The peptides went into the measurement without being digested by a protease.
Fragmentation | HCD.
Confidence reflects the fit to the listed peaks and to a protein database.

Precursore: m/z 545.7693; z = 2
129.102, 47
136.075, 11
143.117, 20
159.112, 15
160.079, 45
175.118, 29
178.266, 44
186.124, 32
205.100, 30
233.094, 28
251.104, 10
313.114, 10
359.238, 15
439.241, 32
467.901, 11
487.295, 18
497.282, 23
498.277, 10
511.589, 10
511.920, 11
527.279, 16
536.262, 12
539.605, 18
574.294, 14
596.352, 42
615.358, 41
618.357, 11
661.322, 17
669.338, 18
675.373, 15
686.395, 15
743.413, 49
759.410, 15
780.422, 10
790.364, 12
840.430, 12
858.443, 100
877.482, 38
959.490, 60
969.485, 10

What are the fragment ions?
175.118 is y1 +R; 359.238 is y3 +AL; 487.295 is y4 +Q; 615.358 is y5 +Q; 686.395 is y6 +A; 743.413 is y7 +G; 858.443 is y8 +D; 959.490 is y9 +T; 233.094 is b2 +MT; 840.430 is y8-H2O; 205.100 is a2

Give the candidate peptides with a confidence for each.
MTDGAQQALR - 99%

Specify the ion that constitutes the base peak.
You are looking at y8 at m/z 858.443, which corresponds to the last 8 residues (DGAQQALR), charge 1+.

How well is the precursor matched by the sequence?
m/z calculated: 545.7691. Resulting error: +0.3 ppm.

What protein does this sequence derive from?
Replication factor C subunit 2 (RFC2, P35250), residues 146 to 155.

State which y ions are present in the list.
y1, y3, y4, y5, y6, y7, y8 and y9.